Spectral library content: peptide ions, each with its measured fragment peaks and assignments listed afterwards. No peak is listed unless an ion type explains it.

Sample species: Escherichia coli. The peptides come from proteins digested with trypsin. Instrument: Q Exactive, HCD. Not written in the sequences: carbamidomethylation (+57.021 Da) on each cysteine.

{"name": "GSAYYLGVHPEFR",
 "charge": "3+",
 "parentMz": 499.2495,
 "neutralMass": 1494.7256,
 "peaks": [[110.07, 38, "imm. H"], [117.07, 8, "a2"], [120.08, 7, "imm. F"], [127.05, 6, "b2-H2O"], [131.08, 4, "SA-CO internal"], [136.08, 100, "imm. Y"], [145.06, 8, "b2"], [158.09, 4, "y1-NH3"], [159.08, 3, "SA internal"], [175.12, 15, "y1"], [198.09, 19, "b3-H2O"], [207.11, 15, "AY-CO internal"], [227.10, 3, "PE internal"], [235.11, 7, "AY internal"], [237.13, 3, "VH internal"], [249.16, 13, "YL-CO internal"], [274.65, 3, "y4²⁺"], [277.15, 7, "YL internal"], [294.16, 6, "GVH internal"], [299.14, 16, "YY-CO internal"], [305.16, 2, "y2-NH3"], [322.19, 23, "y2"], [327.13, 7, "YY internal"], [334.17, 9, "YLG internal"], [343.17, 17, "y5²⁺"], [407.24, 3, "LGVH internal"], [421.22, 9, "y7²⁺"], [451.23, 4, "y3"], [477.76, 11, "y8²⁺"], [531.25, 5, "y4-NH3"], [548.28, 47, "y4"], [559.29, 6, "y9²⁺"], [685.34, 20, "y5"], [784.41, 3, "y6"], [841.43, 24, "y7"], [954.51, 10, "y8"], [1117.57, 3, "y9"]]}
Conf.: 0.99

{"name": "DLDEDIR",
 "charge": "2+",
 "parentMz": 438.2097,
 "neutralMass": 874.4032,
 "peaks": [[84.04, 3, "imm. E-H2O"], [86.10, 69, "imm. L/I"], [88.04, 10, "a1"], [102.05, 4, "imm. E"], [112.09, 2, "imm. R-NH3"], [158.09, 4, "y1-NH3"], [175.12, 19, "y1"], [201.12, 100, "a2"], [229.12, 10, "b2"], [245.08, 3, "DE internal"], [271.18, 4, "y2-NH3"], [288.20, 57, "y2"], [360.10, 6, "DED internal"], [403.23, 4, "y3"], [532.27, 6, "y4"], [647.30, 16, "y5"]]}
Conf.: 0.99

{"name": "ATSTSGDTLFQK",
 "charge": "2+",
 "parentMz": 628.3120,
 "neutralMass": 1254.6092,
 "peaks": [[101.07, 36, "imm. Q"], [120.08, 46, "imm. F"], [129.10, 70, "y1-H2O"], [130.09, 35, "y1-NH3"], [145.10, 100, "a2"], [147.11, 56, "y1"], [155.08, 56, "b2-H2O"], [161.09, 42, "TS-CO internal"], [171.08, 46, "TS-H2O internal"], [173.09, 81, "b2"], [189.09, 26, "TS internal"], [242.11, 31, "b3-H2O"], [257.16, 26, "y2-H2O"], [258.14, 47, "y2-NH3"], [275.17, 36, "y2"], [276.13, 23, "FQ internal"], [343.16, 16, "b4-H2O"], [361.13, 16, "TSGD internal"], [422.24, 61, "y3"], [535.32, 17, "y4"], [636.37, 29, "y5"], [751.40, 14, "y6"], [808.42, 44, "y7"], [895.45, 60, "y8"], [996.50, 20, "y9"], [1083.53, 24, "y10"]]}
Conf.: 0.99

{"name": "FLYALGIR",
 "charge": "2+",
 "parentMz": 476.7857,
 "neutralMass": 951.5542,
 "peaks": [[86.10, 71, "imm. L/I"], [112.09, 2, "imm. R-NH3"], [120.08, 100, "imm. F"], [136.08, 25, "imm. Y"], [143.12, 12, "LG-CO internal"], [158.09, 4, "y1-NH3"], [171.11, 3, "LG internal"], [175.12, 18, "y1"], [207.11, 6, "YA-CO internal"], [233.16, 45, "a2"], [235.11, 6, "YA internal"], [242.15, 2, "ALG internal"], [249.16, 3, "LY-CO internal"], [261.16, 11, "b2"], [271.18, 3, "y2-NH3"], [277.15, 2, "LY internal"], [288.20, 2, "y2"], [328.20, 4, "y3-NH3"], [345.22, 7, "y3"], [348.19, 2, "LYA internal"], [405.21, 3, "YALG internal"], [441.28, 2, "y4-NH3"], [458.31, 11, "y4"], [512.32, 1, "y5-NH3"], [529.35, 18, "y5"], [692.41, 35, "y6"], [805.49, 3, "y7"]]}
Conf.: 0.99